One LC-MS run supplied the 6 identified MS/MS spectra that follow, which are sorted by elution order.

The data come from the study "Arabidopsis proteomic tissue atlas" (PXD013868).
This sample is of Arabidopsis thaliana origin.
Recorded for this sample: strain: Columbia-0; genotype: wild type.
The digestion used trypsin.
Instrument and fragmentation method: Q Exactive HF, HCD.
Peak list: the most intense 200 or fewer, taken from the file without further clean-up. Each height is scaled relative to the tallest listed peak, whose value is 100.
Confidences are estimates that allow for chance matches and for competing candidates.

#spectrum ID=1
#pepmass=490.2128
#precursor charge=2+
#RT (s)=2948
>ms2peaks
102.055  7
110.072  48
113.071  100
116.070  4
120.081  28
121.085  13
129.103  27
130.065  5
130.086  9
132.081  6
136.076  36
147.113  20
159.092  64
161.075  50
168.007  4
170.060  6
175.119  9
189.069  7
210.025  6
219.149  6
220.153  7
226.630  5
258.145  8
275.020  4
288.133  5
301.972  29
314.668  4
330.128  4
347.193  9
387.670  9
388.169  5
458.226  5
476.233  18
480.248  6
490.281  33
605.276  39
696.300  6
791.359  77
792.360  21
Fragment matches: y1 (147.113), y3 (347.193), y4 (476.233), y5 (605.276), y6 (791.359), b2 (189.069), y1-H2O (129.103), y1-NH3 (130.086), y2-H2O (258.145), y4-H2O (458.226), y6-NH3++ (387.670), a2 (161.075), int. EEA (330.128), imm. E (102.055), imm. W (159.092), y6-NH3++ M+1 (388.169), y6 M+1 (792.360)
Peptide call: GMWEEAEK, probability 0.99
Molecular formula: C42H62N10O15S
Calculated mass: 978.4117 Da
Bonds covered: 5 of 7
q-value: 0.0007
Residues the ladder does not order: G1-M2, A6-E7

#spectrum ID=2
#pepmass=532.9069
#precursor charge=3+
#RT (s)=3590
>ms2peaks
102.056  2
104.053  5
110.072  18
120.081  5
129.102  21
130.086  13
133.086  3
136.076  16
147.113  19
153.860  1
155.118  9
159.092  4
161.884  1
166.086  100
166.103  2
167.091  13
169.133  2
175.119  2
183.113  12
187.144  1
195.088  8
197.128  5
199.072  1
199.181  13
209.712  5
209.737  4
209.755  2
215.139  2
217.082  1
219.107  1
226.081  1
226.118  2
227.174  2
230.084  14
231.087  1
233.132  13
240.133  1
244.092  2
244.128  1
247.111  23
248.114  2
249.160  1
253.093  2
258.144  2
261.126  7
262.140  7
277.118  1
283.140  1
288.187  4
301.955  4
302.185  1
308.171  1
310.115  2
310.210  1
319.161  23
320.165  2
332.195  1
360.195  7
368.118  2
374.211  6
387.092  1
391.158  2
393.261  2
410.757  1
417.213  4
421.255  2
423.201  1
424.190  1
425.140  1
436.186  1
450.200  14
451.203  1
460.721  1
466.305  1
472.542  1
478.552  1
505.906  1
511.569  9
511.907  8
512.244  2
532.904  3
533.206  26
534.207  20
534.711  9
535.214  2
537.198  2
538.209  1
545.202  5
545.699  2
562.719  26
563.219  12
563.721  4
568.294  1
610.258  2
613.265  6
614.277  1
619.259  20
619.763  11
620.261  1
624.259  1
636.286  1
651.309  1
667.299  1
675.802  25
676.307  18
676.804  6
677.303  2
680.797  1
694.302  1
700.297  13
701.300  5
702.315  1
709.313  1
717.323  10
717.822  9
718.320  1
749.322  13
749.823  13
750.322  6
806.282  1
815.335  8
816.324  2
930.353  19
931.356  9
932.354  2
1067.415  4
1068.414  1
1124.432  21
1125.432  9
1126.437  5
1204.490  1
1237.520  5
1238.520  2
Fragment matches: y1 (147.113), y2 (262.140), y3 (319.161), y4 (450.200), y5 (613.265), y6 (700.297), y8 (930.353), y9 (1067.415), y10 (1124.432), y10++ (562.719), y11 (1237.520), y11++ (619.259), y12++ (675.802), y13++ (749.322), b2 (247.111), b3 (360.195), y1-H2O (129.102), y1-NH3 (130.086), y2-H2O (244.128), y11-H2O++ (610.258), y13-CH4SO++ (717.323), b2-CH4SO (183.113), b5-CH4SO (466.305), prec+++ (532.904), int. GH (195.088), int. LL-CO (199.181), int. LL (227.174), int. M[Oxidation]L-CO (233.132), int. HD (253.093), int. M[Oxidation]L (261.126), int. LGH (308.171), int. GHD (310.115), int. HDD (368.118), int. M[Oxidation]LL (374.211), int. LLGH (421.255), int. LGHD (423.201), int. GHDD (425.140), imm. M (104.053), imm. H (110.072), imm. Y (136.076), b2 M+1 (248.114), y3 M+1 (320.165), y4 M+1 (451.203), y10++ M+1 (563.219), y10++ M+2 (563.721), y11++ M+1 (619.763), y11++ M+2 (620.261), y12++ M+1 (676.307), y12++ M+2 (676.804), y12++ M+3 (677.303), y6 M+1 (701.300), y13-CH4SO++ M+1 (717.822), y13-CH4SO++ M+2 (718.320), y13++ M+1 (749.823), y13++ M+2 (750.322), y8 M+1 (931.356), y8 M+2 (932.354), y9 M+1 (1068.414), y10 M+1 (1125.432), y10 M+2 (1126.437), y11 M+1 (1238.520)
Peptide call: VM[Oxidation]LLGHDDSYMGDK, probability 0.99
Molecular formula: C67H105N17O24S2
Calculated mass: 1595.6960 Da
Bonds covered: 12 of 13
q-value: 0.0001
Residues the ladder does not order: none

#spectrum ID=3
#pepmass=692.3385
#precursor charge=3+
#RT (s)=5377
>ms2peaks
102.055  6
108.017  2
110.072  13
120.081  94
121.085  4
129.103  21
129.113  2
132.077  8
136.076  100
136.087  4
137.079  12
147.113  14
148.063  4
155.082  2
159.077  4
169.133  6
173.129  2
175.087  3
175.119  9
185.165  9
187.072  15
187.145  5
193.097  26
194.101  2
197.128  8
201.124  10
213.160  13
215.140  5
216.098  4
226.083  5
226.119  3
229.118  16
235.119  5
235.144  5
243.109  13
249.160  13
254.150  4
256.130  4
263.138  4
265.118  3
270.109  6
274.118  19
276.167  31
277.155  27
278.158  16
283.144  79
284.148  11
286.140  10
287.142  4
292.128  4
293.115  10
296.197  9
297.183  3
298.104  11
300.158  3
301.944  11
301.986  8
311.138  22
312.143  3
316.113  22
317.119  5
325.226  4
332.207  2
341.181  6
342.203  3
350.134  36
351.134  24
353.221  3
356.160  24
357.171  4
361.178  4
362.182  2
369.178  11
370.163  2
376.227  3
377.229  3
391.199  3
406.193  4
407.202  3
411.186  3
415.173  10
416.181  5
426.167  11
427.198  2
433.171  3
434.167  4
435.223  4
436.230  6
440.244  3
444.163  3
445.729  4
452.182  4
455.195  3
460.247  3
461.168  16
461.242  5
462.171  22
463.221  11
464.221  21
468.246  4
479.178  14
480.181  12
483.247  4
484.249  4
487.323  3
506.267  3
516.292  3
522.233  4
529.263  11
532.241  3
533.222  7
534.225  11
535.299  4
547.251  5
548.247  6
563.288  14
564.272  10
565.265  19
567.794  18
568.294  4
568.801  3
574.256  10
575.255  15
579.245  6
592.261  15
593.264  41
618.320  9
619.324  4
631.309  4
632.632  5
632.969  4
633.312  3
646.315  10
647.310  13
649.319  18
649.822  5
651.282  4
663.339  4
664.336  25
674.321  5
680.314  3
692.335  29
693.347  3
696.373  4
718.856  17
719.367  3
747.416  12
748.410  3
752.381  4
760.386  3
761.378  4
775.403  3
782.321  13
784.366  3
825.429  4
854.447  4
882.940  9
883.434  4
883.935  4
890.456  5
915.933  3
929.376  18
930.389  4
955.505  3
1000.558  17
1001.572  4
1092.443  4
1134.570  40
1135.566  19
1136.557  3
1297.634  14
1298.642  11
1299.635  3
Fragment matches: y1 (175.119), y2 (276.167), y6 (696.373), y8 (890.456), y8++ (445.729), y10 (1134.570), y10++ (567.794), y11 (1297.634), y11++ (649.319), y15++ (825.429), y16++ (882.940), b2 (311.138), b3 (426.167), a2 (283.144), prec+++ (692.335), int. GPV (254.150), int. DGP (270.109), int. PVV (296.197), int. GPVV (353.221), int. DGPV (369.178), int. YDGP (433.171), imm. H (110.072), imm. F (120.081), imm. R (129.113), imm. Y (136.076), imm. F M+1 (121.085), imm. Y M+1 (137.079), a2 M+1 (284.148), b2 M+1 (312.143), y10++ M+1 (568.294), y11++ M+1 (649.822), y16++ M+1 (883.434), y16++ M+2 (883.935), y10 M+1 (1135.566), y11 M+1 (1298.642), y11 M+2 (1299.635)
Peptide call: FYDGPVVYPFGHGLSYTR, probability 0.90
Molecular formula: C100H135N23O26
Calculated mass: 2073.9949 Da
Bonds covered: 8 of 17
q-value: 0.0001
Residues the ladder does not order: F1-Y2, G4-V7, P9-F10, G11-H12, G13-Y16

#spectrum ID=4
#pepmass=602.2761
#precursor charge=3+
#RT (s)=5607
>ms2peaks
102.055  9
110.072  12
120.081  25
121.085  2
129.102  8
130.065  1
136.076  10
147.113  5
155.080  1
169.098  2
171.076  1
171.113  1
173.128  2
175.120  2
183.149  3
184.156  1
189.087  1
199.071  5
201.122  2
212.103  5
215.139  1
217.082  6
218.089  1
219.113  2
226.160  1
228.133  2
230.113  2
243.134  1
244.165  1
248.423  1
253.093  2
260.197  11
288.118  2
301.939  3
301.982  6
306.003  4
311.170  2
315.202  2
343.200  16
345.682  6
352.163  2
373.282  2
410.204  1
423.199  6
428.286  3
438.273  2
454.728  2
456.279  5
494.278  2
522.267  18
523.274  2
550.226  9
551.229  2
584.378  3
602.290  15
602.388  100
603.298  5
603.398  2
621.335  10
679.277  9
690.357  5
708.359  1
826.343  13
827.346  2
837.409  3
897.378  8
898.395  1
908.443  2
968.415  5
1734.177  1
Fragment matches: y1 (147.113), y4 (550.226), y5 (679.277), y6 (826.343), y7 (897.378), y8 (968.415), b2 (253.093), b3 (352.163), b4 (423.199), b4++ (212.103), b5 (522.267), b6 (621.335), b6++ (311.170), b7 (708.359), b8 (837.409), b9 (908.443), b9++ (454.728), y1-H2O (129.102), b7-H2O (690.357), b7-H2O++ (345.682), b8-H2O++ (410.204), int. VA (171.113), int. SE-CO (189.087), int. SE-H2O (199.071), int. SE (217.082), int. AF (219.113), int. SEA (288.118), imm. E (102.055), imm. H (110.072), imm. F (120.081), imm. F M+1 (121.085), b5 M+1 (523.274), y4 M+1 (551.229), y6 M+1 (827.346)
Peptide call: HDVAVVSEAAFENC[Carbamidomethyl]EK, probability 0.99
Molecular formula: C76H117N21O28S
Calculated mass: 1803.8098 Da
Bonds covered: 12 of 15
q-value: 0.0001
Source protein: Blue copper protein (BCB, Q07488)
Location: 66-81
Residues the ladder does not order: H1-D2, N13-E15

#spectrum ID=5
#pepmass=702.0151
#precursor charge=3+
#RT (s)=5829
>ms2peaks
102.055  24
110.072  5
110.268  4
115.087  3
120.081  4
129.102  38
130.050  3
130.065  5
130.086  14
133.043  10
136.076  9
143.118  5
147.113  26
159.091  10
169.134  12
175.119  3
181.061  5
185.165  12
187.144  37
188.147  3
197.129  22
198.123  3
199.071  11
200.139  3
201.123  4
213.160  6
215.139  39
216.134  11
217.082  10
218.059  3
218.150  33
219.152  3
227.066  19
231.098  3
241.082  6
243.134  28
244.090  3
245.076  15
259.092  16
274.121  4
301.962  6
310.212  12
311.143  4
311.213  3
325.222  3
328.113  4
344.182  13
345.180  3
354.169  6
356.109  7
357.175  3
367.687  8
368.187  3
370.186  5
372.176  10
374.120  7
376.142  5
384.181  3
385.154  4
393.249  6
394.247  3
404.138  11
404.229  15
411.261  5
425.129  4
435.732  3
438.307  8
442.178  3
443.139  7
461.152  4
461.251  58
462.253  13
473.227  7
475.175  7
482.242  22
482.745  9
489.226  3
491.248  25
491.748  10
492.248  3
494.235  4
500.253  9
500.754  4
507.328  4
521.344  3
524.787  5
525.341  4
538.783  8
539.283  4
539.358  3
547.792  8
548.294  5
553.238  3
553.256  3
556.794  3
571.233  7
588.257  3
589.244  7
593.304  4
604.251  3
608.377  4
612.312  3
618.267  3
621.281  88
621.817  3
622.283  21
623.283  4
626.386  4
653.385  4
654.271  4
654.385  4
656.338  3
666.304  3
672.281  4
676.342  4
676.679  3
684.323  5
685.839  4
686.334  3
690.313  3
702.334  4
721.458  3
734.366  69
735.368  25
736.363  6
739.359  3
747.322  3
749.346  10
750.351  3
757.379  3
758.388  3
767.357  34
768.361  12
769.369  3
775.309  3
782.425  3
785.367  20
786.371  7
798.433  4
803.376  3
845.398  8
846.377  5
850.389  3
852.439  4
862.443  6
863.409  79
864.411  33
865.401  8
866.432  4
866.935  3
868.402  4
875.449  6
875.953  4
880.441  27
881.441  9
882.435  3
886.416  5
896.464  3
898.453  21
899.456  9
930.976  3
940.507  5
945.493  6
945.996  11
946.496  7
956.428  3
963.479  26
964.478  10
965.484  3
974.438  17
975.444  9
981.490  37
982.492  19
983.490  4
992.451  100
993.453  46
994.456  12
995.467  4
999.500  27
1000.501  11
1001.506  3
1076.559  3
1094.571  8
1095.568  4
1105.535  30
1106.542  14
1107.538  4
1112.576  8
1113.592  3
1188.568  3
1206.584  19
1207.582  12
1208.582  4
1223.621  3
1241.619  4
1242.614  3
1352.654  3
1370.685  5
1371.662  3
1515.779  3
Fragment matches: y1 (147.113), y2 (218.150), y3 (404.229), y4 (461.251), y5 (621.281), y5++ (311.143), y6 (734.366), y6++ (367.687), y7 (863.409), y8 (992.451), y9 (1105.535), y10 (1206.584), y13 (1515.779), b2 (245.076), b3 (374.120), b4 (461.152), b5 (589.244), b7 (785.367), b8 (898.453), b9 (999.500), b9++ (500.253), b10 (1112.576), b10++ (556.794), b11 (1241.619), b12++ (685.839), y1-H2O (129.102), y1-NH3 (130.086), y2-H2O (200.139), y2-NH3 (201.123), y5-NH3 (604.251), y7-H2O (845.398), y7-NH3 (846.377), y8-H2O (974.438), y10-H2O (1188.568), b2-H2O (227.066), b3-H2O (356.109), b4-H2O (443.139), b5-H2O (571.233), b7-H2O (767.357), b7-H2O++ (384.181), b8-H2O (880.441), b9-H2O (981.490), b9-H2O++ (491.248), b10-H2O (1094.571), b10-H2O++ (547.792), b11-H2O (1223.621), b11-H2O++ (612.312), b12-H2O (1352.654), a1 (102.055), a2 (217.082), int. PV-CO (169.134), int. VI-CO (185.165), int. IT-CO (187.144), int. PV (197.129), int. SK-H2O (198.123), int. VI (213.160), int. IT (215.139), int. SK (216.134), int. C[Carbamidomethyl]G (218.059), int. EE-CO (231.098), int. EE-H2O (241.082), int. LE (243.134), int. EE (259.092), int. LC[Carbamidomethyl] (274.121), int. PVI (310.212), int. KPV (325.222), int. TLE (344.182), int. LEE (372.176), int. C[Carbamidomethyl]GW (404.138), int. PVIT (411.261), int. KPVI (438.307), int. TLEE (473.227), int. C[Carbamidomethyl]GWA (475.175), int. PVITLE (653.385), imm. C(cam) (133.043), imm. W (159.091), int. IT-CO M+1 (188.147), y2 M+1 (219.152), int. PVI M+1 (311.213), y6++ M+1 (368.187), y4 M+1 (462.253), b9-H2O++ M+1 (491.748), b9-H2O++ M+2 (492.248), b9++ M+1 (500.754), b10-H2O++ M+1 (548.294), y5 M+1 (622.283), y5 M+2 (623.283), int. PVITLE M+1 (654.385), y6 M+1 (735.368), b7-H2O M+1 (768.361), b7-H2O M+2 (769.369), b7 M+1 (786.371), y7 M+1 (864.411), b8-H2O M+1 (881.441), b8 M+1 (899.456), y8-H2O M+1 (975.444), b9-H2O M+1 (982.492), b9-H2O M+2 (983.490), y8 M+1 (993.453), y8 M+2 (994.456), y8 M+3 (995.467), b9 M+1 (1000.501), b9 M+2 (1001.506), b10-H2O M+1 (1095.568), y9 M+1 (1106.542), y9 M+2 (1107.538), y10 M+1 (1207.582), y10 M+2 (1208.582), b11 M+1 (1242.614)
Peptide call: EDESKPVITLEELC[Carbamidomethyl]GWAK, probability 0.99
Molecular formula: C92H146N22O32S
Calculated mass: 2103.0194 Da
Bonds covered: 15 of 17
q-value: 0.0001
Residues the ladder does not order: E1-D2, P6-V7

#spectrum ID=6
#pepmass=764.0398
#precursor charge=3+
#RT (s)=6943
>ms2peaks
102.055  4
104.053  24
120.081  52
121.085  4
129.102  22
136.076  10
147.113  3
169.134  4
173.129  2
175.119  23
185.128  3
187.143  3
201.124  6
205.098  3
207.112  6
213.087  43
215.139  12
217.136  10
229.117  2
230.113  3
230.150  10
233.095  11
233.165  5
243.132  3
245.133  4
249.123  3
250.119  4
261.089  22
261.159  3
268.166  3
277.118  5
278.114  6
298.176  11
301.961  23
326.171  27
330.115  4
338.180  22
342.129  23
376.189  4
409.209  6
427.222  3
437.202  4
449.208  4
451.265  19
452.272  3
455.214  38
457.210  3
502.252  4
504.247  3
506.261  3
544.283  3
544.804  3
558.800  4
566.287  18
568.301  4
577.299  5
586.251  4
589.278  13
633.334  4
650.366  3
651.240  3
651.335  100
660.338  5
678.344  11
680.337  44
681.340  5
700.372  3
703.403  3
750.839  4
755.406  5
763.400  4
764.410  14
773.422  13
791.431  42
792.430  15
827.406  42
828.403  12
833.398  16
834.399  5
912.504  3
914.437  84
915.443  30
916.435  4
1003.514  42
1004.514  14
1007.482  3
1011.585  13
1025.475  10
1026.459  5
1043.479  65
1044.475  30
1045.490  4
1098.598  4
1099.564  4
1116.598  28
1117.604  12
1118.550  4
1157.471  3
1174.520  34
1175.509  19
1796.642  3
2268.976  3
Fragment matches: y1 (175.119), y2 (338.180), y3 (451.265), y4 (566.287), y5 (680.337), y6 (827.406), y7 (914.437), y8 (1043.479), y9 (1174.520), b2 (230.150), b4 (506.261), b5 (577.299), b6 (678.344), b7 (791.431), b9 (1003.514), b9++ (502.252), b10 (1116.598), b10++ (558.800), y7-NH3++ (449.208), y8-H2O (1025.475), y8-NH3 (1026.459), b6-H2O (660.338), b7-H2O (773.422), b10-NH3 (1099.564), int. TL-CO (187.143), int. DI-CO (201.124), int. PD (213.087), int. TL (215.139), int. IM-CO (217.136), int. DI (229.117), int. ME-CO (233.095), int. IM (245.133), int. FE-CO (249.123), int. ME (261.089), int. FE (277.118), int. LPD (326.171), int. TLPD (427.222), int. PDIM (457.210), int. PDIME (586.251), imm. E (102.055), imm. M (104.053), imm. F (120.081), imm. Y (136.076), imm. F M+1 (121.085), y3 M+1 (452.272), y5 M+1 (681.340), b7 M+1 (792.430), y6 M+1 (828.403), y7 M+1 (915.443), b9 M+1 (1004.514), y8 M+1 (1044.475), b10 M+1 (1117.604)
Peptide call: TKFEATLPDIMESFNDLYR, probability 0.99
Molecular formula: C103H156N24O33S
Calculated mass: 2289.0987 Da
Bonds covered: 15 of 18
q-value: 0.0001
Residues the ladder does not order: T1-K2, F3-E4, P8-D9